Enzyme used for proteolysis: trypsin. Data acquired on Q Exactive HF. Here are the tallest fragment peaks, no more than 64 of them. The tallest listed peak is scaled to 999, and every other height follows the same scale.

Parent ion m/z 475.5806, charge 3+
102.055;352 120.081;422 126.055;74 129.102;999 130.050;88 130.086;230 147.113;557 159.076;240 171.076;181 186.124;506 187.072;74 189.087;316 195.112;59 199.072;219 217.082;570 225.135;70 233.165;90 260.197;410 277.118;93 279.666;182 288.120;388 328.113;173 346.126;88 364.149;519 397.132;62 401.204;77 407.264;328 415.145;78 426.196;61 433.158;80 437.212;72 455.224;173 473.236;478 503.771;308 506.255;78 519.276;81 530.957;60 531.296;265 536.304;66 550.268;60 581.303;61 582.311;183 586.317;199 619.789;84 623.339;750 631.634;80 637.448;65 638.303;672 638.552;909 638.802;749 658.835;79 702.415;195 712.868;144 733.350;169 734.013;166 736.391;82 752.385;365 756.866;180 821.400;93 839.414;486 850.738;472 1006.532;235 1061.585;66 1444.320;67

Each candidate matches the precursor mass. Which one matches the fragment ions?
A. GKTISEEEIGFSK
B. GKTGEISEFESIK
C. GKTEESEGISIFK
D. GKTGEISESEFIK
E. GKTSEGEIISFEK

Option: D; peptide: GKTGEISESEFIK.

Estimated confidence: very strong
Labelled peaks: y1 = 147.113, y2 = 260.197, y3 = 407.264, y4 = 536.304, y5 = 623.339, y6 = 752.385, y7 = 839.414, b2 = 186.124, b5 = 473.236, b6 = 586.317, y1-18 = 129.102, y1-17 = 130.086, y4-17 = 519.276, y7-18 = 821.400, b5-18 = 455.224, p^2+ = 712.868, int. TGE = 288.120, int. ESE-18 = 328.113, int. ESE = 346.126, int. SEF = 364.149, int. TGEI = 401.204, int. SESE = 433.158, immonium E = 102.055, immonium F = 120.081